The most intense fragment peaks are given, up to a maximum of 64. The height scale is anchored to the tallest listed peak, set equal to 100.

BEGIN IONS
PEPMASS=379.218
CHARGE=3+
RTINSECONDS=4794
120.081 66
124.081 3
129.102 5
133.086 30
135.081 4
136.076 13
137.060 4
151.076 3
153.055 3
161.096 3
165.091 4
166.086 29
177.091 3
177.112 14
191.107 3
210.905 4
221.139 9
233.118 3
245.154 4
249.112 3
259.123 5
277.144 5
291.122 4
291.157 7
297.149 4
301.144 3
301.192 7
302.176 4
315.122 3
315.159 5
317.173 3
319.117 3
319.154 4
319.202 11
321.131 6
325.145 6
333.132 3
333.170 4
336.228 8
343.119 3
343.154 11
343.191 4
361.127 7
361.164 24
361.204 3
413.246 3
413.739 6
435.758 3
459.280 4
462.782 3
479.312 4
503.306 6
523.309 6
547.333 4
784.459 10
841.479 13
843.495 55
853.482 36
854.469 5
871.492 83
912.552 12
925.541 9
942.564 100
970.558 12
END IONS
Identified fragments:
| m/z | ion |
|---|---|
| 166.086 | y_1 |
| 221.139 | b_3++ |
| 319.202 | b_5++ |
| 784.459 | b_6 |
| 871.492 | b_7 |
| 970.558 | b_8 |
| 523.309 | b_4-NH3 |
| 853.482 | b_7-H2O |
| 854.469 | b_7-NH3 |
| 843.495 | a_7 |
| 942.564 | a_8 |
| 120.081 | immonium F |
Best hit: RQRVPFSVF [99%]
Modified residues: none
Bond coverage: 5 of 8
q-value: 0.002
Organism: Homo sapiens
Measured neutral mass: 1134.632 Da
Order taken from the database: R1-R3, V4-P5

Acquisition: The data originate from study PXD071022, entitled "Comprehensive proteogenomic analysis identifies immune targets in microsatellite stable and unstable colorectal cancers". Source species: Homo sapiens. Prep note: protease digestion skipped. The measurements were made on Orbitrap Ascend.